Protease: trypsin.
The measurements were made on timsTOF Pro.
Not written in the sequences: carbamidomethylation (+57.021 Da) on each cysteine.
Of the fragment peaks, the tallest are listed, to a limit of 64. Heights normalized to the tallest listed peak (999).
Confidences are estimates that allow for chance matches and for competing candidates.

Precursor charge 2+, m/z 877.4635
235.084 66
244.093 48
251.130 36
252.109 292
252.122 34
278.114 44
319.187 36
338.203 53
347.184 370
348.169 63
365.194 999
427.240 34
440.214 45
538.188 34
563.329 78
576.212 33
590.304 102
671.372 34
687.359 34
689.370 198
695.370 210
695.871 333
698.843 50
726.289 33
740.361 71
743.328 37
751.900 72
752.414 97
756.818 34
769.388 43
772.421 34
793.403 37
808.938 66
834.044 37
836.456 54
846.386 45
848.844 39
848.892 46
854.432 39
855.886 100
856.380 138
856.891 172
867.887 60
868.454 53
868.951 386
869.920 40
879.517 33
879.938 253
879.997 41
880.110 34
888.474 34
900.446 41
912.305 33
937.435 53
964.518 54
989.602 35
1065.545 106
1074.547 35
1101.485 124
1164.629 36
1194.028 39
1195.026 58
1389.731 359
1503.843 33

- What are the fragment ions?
  y5 563.33, y7 +CI 836.46, y8 +Q 964.52, y9 +T 1065.55, y10 +V 1164.63, y12 +PQ 1389.73, y12 2+ 695.37, y13 2+ +I 751.90, y14 2+ +N 808.94, b2 +HN 252.11, b3 +I 365.19, b5 +PQ 590.30, b6 +V 689.37, b2-NH3 235.08, b3-H2O 347.18, b3-NH3 348.17, b6-H2O 671.37, b7-H2O 772.42, prec-H2O 2+ 868.45, prec-NH3 2+ 868.95, y12 2+ isotope 695.87

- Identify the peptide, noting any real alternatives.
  {"HNIPQVTQCIFALGR": "confident, 99%"}

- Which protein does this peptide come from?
  Calponin-homology (CH) domain-containing protein (EDS130_LOCUS12131, A0A814CUG7, Adineta ricciae), residues 112 to 126 (other genes whose proteins hold it: 8).